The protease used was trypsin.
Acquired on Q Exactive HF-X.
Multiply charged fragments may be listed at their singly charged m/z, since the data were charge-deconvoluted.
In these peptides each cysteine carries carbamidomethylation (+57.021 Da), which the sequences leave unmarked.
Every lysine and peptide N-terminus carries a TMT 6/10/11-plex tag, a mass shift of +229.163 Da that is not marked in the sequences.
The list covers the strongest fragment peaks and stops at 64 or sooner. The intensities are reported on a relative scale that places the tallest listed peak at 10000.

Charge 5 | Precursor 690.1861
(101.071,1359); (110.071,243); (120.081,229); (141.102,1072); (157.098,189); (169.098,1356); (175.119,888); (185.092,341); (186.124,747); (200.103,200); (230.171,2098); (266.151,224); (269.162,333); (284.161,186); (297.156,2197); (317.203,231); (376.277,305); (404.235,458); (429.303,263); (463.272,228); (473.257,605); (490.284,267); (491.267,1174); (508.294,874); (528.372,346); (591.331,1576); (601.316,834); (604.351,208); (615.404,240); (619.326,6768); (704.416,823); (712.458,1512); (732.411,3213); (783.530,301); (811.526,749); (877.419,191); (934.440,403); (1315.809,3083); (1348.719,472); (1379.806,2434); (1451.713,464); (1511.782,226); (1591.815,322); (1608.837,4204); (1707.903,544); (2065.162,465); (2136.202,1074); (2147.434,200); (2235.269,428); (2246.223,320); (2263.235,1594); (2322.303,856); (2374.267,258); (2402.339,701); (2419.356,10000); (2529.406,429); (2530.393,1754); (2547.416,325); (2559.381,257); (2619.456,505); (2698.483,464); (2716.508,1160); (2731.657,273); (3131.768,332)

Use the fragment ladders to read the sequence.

The 5+ precursor at m/z 690.1861 corresponds to a neutral mass of 3445.894 Da.

For the y series, read from the C-terminus and start from water plus a proton (19.018):
y1 175.119: +156.101 = R
y 877.419: +702.300 = residues left unassigned
y 934.440: +57.021 = G
y 1348.719: +414.279 = a gap that could be G + K(+229.16)
y 1511.782: +163.063 = Y
y 1608.837: +97.055 = P
y 1707.903: +99.066 = V
y 2065.162: +357.259 = K(+229.16)
y 2136.202: +71.040 = A
y 2235.269: +99.067 = V
y 2322.303: +87.034 = S
y 2419.356: +97.053 = P
y 2547.416: +128.060 = Q
MH+ - last y ion: 899.49 = residues left unassigned

Reading from the N-terminal end, the b series starts at a proton (1.007):
b1 317.203: +316.196 = S with the terminal +229.16
b2 404.235: +87.032 = S
b3 491.267: +87.032 = S
b4 619.326: +128.059 = Q
b5 732.411: +113.085 = L/I

Given the precursor mass, the b ion at 732.411 and the y ion at 2547.416 break bonds that are 168.08 apart: a gap that could be A + P

Combined: SSSQL<168.08>QPSVAKVPY<414.279>G<702.300>R. These steps give only the mass of each gap. L = Leu or Ile.

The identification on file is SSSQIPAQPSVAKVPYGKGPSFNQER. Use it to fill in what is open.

PA accounts for the 168.08 gap (calc. 168.090).
GK(+229.16) accounts for the 414.279 gap (calc. 414.279).
PSFNQE accounts for the 702.300 gap (calc. 702.297).
Peptide mass: 3445.893 Da (calculated).

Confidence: very strong
Matched peaks:
101.071 → imm(Q)
120.081 → imm(F)
141.102 → int(PA-CO)
157.098 → int(PS-CO)
169.098 → int(PA)
175.119 → y1
185.092 → int(PS)
200.103 → int(AQ)
230.171 → cleaved tag
266.151 → int(PSV-H2O)
284.161 → int(PSV)
297.156 → int(PAQ)
317.203 → b1
404.235 → b2
429.303 → int(AK)
463.272 → a3
473.257 → b3-H2O
491.267 → b3
528.372 → int(VAK)
591.331 → a4
601.316 → b4-H2O
615.404 → int(SVAK)
619.326 → b4
704.416 → a5
712.458 → int(PSVAK)
732.411 → b5
811.526 → int(PSVAKV)
877.419 → y7
934.440 → y8
1348.719 → y10
1511.782 → y11
1591.815 → y12-NH3
1608.837 → y12
1707.903 → y13
2065.162 → y14
2136.202 → y15
2235.269 → y16
2322.303 → y17
2402.339 → y18-NH3
2419.356 → y18
2529.406 → y19-H2O
2530.393 → y19-NH3
2547.416 → y19
2698.483 → y21-NH3